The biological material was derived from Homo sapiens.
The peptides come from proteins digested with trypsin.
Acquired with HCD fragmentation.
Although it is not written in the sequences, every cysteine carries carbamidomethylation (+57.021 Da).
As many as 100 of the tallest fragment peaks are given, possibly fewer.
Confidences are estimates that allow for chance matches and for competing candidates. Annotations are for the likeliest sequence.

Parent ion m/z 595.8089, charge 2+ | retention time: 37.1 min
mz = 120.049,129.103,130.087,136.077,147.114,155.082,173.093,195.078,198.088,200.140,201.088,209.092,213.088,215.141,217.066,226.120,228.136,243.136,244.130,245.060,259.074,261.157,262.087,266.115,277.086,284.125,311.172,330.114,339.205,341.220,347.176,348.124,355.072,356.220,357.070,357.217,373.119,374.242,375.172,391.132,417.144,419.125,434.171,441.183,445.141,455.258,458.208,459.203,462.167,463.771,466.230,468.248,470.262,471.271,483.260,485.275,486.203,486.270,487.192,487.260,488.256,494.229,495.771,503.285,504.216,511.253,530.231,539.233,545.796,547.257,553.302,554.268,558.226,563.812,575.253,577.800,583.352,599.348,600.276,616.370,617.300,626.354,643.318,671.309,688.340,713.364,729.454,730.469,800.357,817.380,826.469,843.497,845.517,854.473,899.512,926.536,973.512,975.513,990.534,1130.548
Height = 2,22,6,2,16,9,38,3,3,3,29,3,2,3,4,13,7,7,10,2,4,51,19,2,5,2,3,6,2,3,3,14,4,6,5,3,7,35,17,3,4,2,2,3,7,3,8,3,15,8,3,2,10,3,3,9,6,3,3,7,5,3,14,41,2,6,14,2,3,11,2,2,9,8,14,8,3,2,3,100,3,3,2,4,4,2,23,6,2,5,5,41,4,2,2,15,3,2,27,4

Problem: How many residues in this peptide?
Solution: Peptide length = 10 residues.

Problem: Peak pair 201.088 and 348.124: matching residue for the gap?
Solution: A gap of 147.036 fits methionine (M) with oxidation, residue mass 147.035.

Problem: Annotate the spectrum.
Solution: 147.114 -> y1 +K, 261.157 -> y2 +N, 374.242 -> y3 +I, 503.285 -> y4 +E, 616.370 -> y5 +L, 729.454 -> y6 +I, 843.497 -> y7 +N, 990.534 -> y8 +M[Oxidation], 495.771 -> y8(2+), 201.088 -> b2 +AE, 348.124 -> b3 +M[Oxidation], 462.167 -> b4 +N, 575.253 -> b5 +I, 688.340 -> b6 +L, 817.380 -> b7 +E, 129.103 -> y1-H2O, 130.087 -> y1-NH3, 244.130 -> y2-NH3, 357.217 -> y3-NH3, 485.275 -> y4-H2O, 599.348 -> y5-NH3, 826.469 -> y7-NH3, 926.536 -> y8-CH4SO, 973.512 -> y8-NH3, 463.771 -> y8-CH4SO(2+), 487.260 -> y8-NH3(2+), 284.125 -> b3-CH4SO, 330.114 -> b3-H2O, 445.141 -> b4-NH3, 511.253 -> b5-CH4SO, 558.226 -> b5-NH3, 671.309 -> b6-NH3, 800.357 -> b7-NH3, 173.093 -> a2, 434.171 -> a4, 547.257 -> a5, 563.812 -> prec-CH4SO(2+), 200.140 -> int. NI-CO, 215.141 -> int. LE-CO, 228.136 -> int. NI, 243.136 -> int. LE, 259.074 -> int. EM[Oxidation]-H2O, 262.087 -> int. M[Oxidation]N, 277.086 -> int. EM[Oxidation], 341.220 -> int. NIL, 356.220 -> int. ILE, 373.119 -> int. EM[Oxidation]N-H2O, 375.172 -> int. M[Oxidation]NI, 391.132 -> int. EM[Oxidation]N, 470.262 -> int. NILE, 488.256 -> int. M[Oxidation]NIL, 504.216 -> int. EM[Oxidation]NI

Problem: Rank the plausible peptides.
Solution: AEM[Oxidation]NILEINK, secure

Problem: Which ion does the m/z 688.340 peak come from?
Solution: Ion: b6. m/z: 688.340. Corresponds to the first 6 residues (AEMNIL), charge 1+.

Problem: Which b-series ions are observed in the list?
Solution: b2, b3, b4, b5, b6 and b7.

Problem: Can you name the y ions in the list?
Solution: y1, y2, y3, y4, y5, y6, y7 and y8.

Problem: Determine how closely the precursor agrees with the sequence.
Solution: Taking 595.8079 as the calculated m/z, the error equals +1.7 ppm.